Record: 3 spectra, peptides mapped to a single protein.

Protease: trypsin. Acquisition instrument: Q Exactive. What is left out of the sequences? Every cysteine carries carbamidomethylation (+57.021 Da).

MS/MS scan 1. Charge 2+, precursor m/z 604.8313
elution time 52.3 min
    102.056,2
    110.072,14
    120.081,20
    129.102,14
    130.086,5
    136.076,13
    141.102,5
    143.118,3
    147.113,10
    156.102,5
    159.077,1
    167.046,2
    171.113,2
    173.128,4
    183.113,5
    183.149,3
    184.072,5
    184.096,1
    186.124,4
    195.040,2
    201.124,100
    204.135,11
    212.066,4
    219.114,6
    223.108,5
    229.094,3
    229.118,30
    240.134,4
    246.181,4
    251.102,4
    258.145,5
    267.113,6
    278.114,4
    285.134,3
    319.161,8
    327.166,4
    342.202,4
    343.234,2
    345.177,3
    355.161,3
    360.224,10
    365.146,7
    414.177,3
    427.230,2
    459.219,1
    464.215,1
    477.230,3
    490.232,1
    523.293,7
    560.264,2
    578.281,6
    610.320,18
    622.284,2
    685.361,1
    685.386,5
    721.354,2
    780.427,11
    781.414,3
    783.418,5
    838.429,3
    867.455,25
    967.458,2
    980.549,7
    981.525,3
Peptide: DILSGISYNVK
Est. probability: 0.99
Lower-ranked matches: none
Annotated peaks: [(147.11, "y1"), (246.18, "y2"), (360.22, "y3"), (523.29, "y4"), (610.32, "y5"), (780.43, "y7"), (867.46, "y8"), (980.55, "y9"), (229.12, "b2"), (342.20, "b3"), (129.10, "y1-18"), (130.09, "y1-17"), (201.12, "a2"), (143.12, "int GI-28"), (171.11, "int GI"), (223.11, "int SY-28"), (240.13, "int LSG-18"), (251.10, "int SY"), (258.15, "int LSG"), (278.11, "int YN"), (345.18, "int SGIS"), (365.15, "int SYN"), (464.22, "int SYNV"), (136.08, "immonium Y")]

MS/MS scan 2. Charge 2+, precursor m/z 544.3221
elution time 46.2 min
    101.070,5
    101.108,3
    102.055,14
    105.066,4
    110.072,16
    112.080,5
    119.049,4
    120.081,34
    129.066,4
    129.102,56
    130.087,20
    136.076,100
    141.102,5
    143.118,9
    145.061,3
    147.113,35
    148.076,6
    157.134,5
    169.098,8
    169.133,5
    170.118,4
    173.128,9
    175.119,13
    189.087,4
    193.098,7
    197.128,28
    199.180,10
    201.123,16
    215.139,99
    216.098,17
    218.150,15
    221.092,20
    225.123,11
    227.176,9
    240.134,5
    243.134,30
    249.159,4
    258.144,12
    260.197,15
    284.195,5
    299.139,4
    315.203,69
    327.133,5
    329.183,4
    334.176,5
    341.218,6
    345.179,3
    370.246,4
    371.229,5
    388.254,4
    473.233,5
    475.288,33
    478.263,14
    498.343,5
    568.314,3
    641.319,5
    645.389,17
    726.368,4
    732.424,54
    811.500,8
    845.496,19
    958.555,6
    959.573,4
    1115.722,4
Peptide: ELLSGISQLK
Est. probability: 0.99
Lower-ranked matches: none
Annotated peaks: [(147.11, "y1"), (260.20, "y2"), (388.25, "y3"), (475.29, "y4"), (645.39, "y6"), (732.42, "y7"), (243.13, "b2"), (129.10, "y1-18"), (130.09, "y1-17"), (370.25, "y3-18"), (371.23, "y3-17"), (225.12, "b2-18"), (102.06, "a1"), (215.14, "a2"), (240.13, "int LSG-18"), (258.14, "int LSG"), (329.18, "int ISQ"), (345.18, "int SGIS"), (101.07, "immonium Q"), (101.11, "immonium K")]

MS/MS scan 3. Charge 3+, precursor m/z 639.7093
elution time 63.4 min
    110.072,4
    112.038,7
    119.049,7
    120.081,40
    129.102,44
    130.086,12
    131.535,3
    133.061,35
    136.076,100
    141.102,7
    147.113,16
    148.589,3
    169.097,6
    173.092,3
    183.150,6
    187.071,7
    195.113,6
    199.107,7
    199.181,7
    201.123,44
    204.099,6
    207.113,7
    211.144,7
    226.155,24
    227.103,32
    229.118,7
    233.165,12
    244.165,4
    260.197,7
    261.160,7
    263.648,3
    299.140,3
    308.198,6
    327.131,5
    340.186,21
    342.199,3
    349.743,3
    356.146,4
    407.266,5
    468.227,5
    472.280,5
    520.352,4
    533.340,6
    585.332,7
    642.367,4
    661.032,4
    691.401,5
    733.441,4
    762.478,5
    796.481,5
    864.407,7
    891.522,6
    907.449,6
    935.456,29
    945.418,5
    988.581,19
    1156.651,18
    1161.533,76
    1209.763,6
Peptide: DLPPLPKPAPEELIFIK
Est. probability: 0.99
Lower-ranked matches: none
Annotated peaks: [(147.11, "y1"), (260.20, "y2"), (407.27, "y3"), (520.35, "y4"), (762.48, "y6"), (891.52, "y7"), (988.58, "y8"), (1156.65, "y10"), (691.40, "y12^2"), (796.48, "y14^2"), (229.12, "b2"), (129.10, "y1-18"), (130.09, "y1-17"), (201.12, "a2"), (308.20, "int LPP"), (356.15, "int PEE"), (120.08, "immonium F")]

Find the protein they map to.
M16 family peptidase (TPE_0403, S6A7Y6, Treponema pedis).

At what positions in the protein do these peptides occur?
DLPPLPKPAPEELIFIK (523-539), ELLSGISQLK (711-720), DILSGISYNVK (934-944).

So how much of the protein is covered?
38 out of 1003 residues (4%).